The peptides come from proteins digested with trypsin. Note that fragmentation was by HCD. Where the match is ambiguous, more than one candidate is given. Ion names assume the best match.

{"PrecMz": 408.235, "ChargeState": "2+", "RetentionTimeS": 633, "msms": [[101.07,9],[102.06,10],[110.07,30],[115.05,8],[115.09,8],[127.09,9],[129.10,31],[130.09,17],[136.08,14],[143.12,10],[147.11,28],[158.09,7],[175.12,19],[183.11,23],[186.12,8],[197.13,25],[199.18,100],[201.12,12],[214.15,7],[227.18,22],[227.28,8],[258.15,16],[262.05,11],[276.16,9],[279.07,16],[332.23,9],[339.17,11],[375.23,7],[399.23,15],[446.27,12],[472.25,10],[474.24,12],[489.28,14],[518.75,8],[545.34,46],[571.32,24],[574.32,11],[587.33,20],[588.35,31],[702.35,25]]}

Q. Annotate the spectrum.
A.
147.11	y1
276.16	y2
574.32	y5
129.10	y1-H2O
130.09	y1-NH3
258.15	y2-H2O
339.17	b3-NH3
101.07	a1
214.15	a2
399.23	parent-H2O^2
102.06	immonium E

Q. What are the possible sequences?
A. QLNALEK
Est. probability: 95%

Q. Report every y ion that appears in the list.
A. y1, y2 and y5.